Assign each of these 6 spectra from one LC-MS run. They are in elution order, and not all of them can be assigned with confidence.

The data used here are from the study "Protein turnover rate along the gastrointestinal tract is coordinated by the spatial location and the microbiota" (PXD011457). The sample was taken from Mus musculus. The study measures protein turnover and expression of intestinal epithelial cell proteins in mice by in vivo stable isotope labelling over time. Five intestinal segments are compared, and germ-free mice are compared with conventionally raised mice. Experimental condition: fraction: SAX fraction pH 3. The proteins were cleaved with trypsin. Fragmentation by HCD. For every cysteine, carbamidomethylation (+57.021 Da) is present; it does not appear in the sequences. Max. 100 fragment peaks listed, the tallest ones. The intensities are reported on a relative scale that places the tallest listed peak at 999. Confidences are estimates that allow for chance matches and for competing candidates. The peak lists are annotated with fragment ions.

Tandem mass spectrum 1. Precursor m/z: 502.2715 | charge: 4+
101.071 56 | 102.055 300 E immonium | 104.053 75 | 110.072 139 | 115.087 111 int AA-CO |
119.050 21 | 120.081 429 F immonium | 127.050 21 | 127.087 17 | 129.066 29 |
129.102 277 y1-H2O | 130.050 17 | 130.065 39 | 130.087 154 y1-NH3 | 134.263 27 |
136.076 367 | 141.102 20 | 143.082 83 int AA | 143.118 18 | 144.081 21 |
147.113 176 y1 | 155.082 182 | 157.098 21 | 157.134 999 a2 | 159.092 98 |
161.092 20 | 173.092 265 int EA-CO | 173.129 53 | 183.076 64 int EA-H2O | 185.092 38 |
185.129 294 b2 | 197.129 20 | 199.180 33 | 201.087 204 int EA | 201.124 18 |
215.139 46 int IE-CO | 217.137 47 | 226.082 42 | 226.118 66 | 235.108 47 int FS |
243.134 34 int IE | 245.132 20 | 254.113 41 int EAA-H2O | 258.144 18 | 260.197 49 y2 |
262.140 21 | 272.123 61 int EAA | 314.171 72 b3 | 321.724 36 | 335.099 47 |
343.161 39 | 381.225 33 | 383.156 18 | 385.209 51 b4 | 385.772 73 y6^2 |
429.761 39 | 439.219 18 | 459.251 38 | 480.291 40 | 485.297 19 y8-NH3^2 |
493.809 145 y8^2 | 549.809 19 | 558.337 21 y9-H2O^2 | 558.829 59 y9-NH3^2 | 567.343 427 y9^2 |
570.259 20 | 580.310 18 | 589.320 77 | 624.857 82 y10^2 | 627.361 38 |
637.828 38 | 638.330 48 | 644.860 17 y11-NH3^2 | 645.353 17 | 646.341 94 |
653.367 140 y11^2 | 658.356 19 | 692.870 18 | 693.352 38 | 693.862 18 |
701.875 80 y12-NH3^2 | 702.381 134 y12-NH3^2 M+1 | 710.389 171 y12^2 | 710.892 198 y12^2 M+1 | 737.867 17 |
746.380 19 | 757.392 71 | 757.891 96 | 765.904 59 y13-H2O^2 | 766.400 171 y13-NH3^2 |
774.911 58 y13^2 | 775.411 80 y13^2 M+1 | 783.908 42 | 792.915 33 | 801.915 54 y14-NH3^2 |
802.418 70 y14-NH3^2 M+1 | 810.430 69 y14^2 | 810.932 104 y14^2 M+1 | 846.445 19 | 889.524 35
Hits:
1) AIEAAENGDFSEVRRVLK with an M+2 precursor, probability 99%
Calculated monoisotopic mass: 2003.0436 Da
Explained intensity: 69%

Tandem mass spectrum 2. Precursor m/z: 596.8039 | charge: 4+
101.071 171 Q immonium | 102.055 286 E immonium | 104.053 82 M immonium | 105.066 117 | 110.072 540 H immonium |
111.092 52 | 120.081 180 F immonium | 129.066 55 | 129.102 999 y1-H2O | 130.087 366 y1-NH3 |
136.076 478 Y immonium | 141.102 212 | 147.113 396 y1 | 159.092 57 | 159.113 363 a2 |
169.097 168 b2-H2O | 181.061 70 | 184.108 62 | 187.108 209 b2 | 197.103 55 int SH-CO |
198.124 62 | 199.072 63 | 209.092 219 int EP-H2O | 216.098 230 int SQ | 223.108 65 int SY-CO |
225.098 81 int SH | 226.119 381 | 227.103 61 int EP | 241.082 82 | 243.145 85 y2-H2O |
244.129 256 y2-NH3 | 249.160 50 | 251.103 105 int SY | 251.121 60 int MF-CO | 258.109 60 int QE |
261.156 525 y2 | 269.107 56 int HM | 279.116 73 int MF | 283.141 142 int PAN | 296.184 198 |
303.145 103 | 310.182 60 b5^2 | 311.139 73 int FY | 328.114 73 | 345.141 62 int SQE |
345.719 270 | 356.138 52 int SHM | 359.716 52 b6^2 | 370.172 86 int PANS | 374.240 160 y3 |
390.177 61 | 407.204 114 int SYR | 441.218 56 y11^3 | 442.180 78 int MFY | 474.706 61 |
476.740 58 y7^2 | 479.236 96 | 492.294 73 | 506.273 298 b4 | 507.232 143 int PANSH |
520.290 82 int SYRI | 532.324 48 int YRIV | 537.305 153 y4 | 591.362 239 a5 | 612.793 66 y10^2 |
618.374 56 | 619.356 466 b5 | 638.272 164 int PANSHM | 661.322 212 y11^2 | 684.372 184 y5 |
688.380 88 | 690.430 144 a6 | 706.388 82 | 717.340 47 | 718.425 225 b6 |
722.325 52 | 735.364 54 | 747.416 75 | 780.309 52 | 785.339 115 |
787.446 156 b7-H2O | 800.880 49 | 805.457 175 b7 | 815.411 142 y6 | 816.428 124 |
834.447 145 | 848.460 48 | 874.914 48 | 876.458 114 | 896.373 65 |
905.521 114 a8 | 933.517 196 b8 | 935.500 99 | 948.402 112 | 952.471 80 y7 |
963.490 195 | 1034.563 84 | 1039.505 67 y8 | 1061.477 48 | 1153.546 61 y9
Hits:
1) VSYRIVSQEPANSHMFYLNK with an M+1 precursor, probability 99%
Calculated monoisotopic mass: 2382.1791 Da
Explained intensity: 73%

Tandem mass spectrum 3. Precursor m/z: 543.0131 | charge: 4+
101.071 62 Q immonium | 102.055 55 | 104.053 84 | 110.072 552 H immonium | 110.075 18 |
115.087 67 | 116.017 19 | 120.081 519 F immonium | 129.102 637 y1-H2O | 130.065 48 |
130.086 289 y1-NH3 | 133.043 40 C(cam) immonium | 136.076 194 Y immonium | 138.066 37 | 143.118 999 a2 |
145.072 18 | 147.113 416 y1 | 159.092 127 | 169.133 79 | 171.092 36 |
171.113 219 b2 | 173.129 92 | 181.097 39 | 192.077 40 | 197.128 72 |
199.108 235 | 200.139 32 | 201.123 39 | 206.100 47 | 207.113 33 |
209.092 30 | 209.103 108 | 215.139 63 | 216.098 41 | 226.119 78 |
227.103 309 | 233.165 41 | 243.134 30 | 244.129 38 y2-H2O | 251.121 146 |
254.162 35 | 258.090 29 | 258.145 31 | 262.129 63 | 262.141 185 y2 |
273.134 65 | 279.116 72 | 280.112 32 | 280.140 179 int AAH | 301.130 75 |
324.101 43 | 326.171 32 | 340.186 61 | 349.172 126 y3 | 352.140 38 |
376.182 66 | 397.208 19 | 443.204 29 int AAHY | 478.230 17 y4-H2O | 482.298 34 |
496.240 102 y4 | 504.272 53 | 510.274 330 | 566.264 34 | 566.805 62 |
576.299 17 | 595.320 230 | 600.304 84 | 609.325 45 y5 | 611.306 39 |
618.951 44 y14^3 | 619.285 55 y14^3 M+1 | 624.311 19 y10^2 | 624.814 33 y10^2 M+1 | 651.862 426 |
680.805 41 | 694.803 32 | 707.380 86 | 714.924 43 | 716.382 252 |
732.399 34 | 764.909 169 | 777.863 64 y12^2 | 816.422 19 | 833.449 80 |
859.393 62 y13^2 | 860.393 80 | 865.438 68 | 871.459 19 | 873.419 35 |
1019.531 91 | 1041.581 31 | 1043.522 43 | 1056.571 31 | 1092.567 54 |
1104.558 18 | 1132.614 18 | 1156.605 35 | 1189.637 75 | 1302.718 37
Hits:
1) GLAAHYCFPRQPCIFSDK with an M+2 precursor, probability 99%
Calculated monoisotopic mass: 2166.0139 Da
Explained intensity: 48%

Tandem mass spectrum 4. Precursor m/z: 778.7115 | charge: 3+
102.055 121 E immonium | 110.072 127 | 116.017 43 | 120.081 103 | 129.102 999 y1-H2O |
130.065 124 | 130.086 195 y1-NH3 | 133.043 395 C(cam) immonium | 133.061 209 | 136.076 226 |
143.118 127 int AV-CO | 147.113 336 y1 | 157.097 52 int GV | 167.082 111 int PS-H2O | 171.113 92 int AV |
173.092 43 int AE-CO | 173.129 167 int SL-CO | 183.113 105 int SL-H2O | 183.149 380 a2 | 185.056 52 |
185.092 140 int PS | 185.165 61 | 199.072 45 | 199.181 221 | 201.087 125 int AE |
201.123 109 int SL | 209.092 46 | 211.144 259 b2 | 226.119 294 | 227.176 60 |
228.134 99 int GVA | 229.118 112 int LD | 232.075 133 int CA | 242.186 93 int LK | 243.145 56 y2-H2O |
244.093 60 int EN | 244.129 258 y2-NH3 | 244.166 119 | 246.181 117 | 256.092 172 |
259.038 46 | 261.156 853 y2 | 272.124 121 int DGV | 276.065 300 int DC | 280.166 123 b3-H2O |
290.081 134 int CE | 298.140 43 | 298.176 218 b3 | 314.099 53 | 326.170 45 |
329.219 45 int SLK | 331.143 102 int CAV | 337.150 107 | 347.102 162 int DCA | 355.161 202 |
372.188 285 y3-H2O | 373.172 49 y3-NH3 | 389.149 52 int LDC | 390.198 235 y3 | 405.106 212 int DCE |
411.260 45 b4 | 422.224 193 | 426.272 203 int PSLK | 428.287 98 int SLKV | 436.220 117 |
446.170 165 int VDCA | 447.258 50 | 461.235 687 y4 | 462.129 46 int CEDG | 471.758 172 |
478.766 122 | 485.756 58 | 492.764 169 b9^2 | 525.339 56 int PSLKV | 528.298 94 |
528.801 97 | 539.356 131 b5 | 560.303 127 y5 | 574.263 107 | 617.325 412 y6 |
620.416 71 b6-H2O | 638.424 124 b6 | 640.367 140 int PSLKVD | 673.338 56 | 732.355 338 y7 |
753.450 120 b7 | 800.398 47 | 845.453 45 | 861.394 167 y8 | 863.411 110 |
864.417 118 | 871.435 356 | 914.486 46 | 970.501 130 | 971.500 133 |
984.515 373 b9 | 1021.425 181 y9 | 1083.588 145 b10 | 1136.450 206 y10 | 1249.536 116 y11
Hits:
1) IPSLKVDCAVLDCEDGVAENK with an M+2 precursor, probability 99%
Calculated monoisotopic mass: 2331.1086 Da
Explained intensity: 72%

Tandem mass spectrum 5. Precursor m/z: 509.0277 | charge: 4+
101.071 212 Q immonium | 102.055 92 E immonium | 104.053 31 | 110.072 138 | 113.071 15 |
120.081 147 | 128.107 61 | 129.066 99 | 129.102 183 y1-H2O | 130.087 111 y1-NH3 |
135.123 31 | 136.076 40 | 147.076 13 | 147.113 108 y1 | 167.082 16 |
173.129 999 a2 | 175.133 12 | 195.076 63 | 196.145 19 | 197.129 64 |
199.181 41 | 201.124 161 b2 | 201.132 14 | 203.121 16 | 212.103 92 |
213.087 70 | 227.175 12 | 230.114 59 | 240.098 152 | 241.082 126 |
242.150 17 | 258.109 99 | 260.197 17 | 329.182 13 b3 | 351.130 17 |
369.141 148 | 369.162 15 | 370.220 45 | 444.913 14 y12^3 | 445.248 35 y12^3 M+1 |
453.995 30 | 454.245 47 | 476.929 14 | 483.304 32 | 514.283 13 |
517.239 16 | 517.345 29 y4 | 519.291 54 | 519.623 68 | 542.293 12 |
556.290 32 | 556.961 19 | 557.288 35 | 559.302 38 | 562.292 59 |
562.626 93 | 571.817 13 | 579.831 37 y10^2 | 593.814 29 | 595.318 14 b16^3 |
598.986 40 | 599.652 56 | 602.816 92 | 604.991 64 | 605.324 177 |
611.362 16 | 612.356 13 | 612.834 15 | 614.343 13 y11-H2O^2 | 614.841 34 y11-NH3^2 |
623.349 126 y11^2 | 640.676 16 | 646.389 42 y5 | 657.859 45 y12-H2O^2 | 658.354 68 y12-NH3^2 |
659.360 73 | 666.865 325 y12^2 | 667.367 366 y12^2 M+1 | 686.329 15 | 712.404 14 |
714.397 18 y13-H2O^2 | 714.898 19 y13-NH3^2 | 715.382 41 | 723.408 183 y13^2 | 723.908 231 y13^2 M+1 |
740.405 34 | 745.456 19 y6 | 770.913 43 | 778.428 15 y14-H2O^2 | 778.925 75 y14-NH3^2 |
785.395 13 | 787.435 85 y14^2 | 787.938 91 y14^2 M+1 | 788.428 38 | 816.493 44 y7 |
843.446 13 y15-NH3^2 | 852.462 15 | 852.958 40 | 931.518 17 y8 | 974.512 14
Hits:
1) SLQEQLSSARDAVERLTK with an M+2 precursor, probability 99%
Calculated monoisotopic mass: 2030.0756 Da
Explained intensity: 55%

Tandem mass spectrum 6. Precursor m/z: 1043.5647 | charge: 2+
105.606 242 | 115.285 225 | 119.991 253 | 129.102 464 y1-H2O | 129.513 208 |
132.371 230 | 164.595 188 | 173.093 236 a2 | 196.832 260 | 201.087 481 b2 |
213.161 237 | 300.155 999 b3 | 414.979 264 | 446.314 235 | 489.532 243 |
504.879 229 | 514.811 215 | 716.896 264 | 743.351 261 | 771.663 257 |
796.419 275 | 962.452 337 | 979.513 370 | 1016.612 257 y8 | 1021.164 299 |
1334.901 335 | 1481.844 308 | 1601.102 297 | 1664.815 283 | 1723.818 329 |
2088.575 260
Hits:
1) EAVVQAEEAAAEITRKLEK with an M+1 precursor, probability 60%